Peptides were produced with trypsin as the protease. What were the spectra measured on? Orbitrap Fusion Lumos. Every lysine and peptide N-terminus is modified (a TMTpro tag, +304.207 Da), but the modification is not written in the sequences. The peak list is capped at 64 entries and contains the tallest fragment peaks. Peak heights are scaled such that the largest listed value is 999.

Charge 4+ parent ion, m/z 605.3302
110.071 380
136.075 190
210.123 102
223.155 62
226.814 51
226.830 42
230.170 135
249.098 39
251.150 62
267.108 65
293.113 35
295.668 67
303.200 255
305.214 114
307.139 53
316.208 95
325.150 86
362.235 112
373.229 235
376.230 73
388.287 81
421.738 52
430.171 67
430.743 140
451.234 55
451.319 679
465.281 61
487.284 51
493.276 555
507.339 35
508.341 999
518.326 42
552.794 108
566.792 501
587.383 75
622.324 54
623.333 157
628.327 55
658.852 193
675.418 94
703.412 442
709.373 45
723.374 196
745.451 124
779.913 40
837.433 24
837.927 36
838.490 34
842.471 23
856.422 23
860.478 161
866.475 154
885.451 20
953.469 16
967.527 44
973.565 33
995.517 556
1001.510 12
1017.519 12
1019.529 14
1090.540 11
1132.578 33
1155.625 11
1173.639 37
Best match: GMPLYEHIAELN(-17.03)GTPGK
ID confidence: 0.75
Next best: -
Precursor neutral mass: 2417.292 Da
Assignments:
- 508.341: y2+
- 451.319: y1+
- 995.517: b6+
- 493.276: b2+
- 566.792: b7++
- 703.412: b4+
- 110.071: Imm-H
- 303.200: y3++
- 373.229: y5-H2O++
- 723.374: b10++
- 658.852: b9++
- 136.075: Imm-Y
- 860.478: y6+
- 623.333: b8++
- 866.475: b5+
- 430.743: y6++
- 745.451: y5-H2O+
- 305.214: whole tag
- 362.235: b1+
- 675.418: a4+
- 587.383: y3-H2O+
- 430.171: internal-YEH
- 267.108: internal-EH
- 223.155: internal-HI-CO
- 251.150: internal-HI
- 465.281: a2+
- 421.738: y6-H2O++
- 487.284: y7++
- 967.527: a6+
- 779.913: b11++
- 249.098: internal-EH-H2O
- 1173.639: y9+
- 293.113: internal-YE
- 973.565: y7+
- 1132.578: b7+
- 842.471: y6-H2O+
- 1155.625: y9-H2O+